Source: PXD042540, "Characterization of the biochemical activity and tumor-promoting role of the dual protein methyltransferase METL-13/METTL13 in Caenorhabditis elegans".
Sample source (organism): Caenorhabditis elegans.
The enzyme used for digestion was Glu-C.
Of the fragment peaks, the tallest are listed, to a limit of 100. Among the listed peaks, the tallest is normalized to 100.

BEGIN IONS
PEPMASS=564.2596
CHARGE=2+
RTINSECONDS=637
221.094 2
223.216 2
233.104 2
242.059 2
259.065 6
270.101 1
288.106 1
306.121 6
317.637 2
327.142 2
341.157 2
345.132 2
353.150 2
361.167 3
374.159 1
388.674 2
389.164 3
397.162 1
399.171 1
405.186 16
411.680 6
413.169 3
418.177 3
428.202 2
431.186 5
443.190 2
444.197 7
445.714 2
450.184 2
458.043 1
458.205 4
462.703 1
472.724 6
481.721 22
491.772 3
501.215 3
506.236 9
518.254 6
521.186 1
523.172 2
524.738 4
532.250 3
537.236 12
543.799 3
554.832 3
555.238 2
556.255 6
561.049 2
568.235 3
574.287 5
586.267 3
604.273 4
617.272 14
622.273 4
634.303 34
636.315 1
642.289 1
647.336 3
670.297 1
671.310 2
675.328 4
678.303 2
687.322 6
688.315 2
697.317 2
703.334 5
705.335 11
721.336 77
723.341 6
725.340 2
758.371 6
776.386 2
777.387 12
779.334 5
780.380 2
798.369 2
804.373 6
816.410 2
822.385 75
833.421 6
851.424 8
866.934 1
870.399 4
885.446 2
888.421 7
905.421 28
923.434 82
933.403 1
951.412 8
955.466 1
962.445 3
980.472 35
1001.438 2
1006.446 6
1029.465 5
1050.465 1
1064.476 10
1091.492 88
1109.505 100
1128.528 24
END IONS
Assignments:
- 361.167: y6²⁺
- 506.236: y4
- 604.273: b6-H2O
- 617.272: y5-NH3
- 622.273: b6
- 634.303: y5
- 703.334: y6-H2O
- 721.336: y6
- 723.341: b7
- 804.373: y7-H2O
- 822.385: y7
- 833.421: b8-H2O
- 851.424: b8
- 905.421: y8-H2O
- 923.434: y8
- 962.445: b9-H2O
- 980.472: b9
Match: GFTTSQTKEE, 99%
PTMs: none
Molecular formula: C47H74N12O20
Monoisotopic mass: 1126.5142 Da
Order taken from the database: G1-F2